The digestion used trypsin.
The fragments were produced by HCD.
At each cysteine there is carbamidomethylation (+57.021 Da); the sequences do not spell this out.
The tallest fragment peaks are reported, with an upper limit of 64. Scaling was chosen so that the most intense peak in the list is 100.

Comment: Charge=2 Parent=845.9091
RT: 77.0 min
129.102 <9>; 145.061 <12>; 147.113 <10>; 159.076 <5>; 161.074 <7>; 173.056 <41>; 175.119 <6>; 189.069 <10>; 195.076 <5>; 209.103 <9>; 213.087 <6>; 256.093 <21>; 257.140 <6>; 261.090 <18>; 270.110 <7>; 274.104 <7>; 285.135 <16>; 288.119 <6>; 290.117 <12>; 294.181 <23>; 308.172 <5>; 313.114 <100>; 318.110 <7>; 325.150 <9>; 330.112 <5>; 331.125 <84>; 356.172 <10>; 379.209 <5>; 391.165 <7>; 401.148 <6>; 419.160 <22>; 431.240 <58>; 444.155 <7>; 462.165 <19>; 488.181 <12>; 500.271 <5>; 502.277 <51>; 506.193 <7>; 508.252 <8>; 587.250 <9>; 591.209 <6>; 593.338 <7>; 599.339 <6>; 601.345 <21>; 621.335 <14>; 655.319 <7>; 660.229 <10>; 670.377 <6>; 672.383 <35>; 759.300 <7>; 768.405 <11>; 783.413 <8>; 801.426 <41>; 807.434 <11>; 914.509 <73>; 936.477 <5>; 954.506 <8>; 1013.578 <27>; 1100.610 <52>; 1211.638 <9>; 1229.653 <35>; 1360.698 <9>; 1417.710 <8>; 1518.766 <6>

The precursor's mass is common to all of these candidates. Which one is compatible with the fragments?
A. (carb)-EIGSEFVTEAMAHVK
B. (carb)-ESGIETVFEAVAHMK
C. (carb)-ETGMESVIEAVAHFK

The answer is C, (carb)-ETGMESVIEAVAHFK.

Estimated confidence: 99%
Fragment matches: [(147.113, "y1"), (294.181, "y2"), (431.240, "y3"), (502.277, "y4"), (601.345, "y5"), (672.383, "y6"), (801.426, "y7"), (914.509, "y8"), (1013.578, "y9"), (1100.610, "y10"), (1229.653, "y11"), (1360.698, "y12"), (1417.710, "y13"), (1518.766, "y14"), (173.056, "b1"), (274.104, "b2"), (331.125, "b3"), (462.165, "b4"), (591.209, "b5"), (129.102, "y1-H2O"), (783.413, "y7-H2O"), (1211.638, "y11-H2O"), (256.093, "b2-H2O"), (313.114, "b3-H2O"), (444.155, "b4-H2O"), (660.229, "b6-H2O"), (759.300, "b7-H2O"), (145.061, "a1"), (159.076, "int TG"), (161.074, "int GM-CO"), (189.069, "int GM"), (209.103, "int AH"), (257.140, "int HF-CO"), (261.090, "int ME"), (285.135, "int HF"), (290.117, "int TGM"), (308.172, "int VAH"), (318.110, "int GME"), (356.172, "int AHF"), (379.209, "int AVAH"), (419.160, "int TGME")]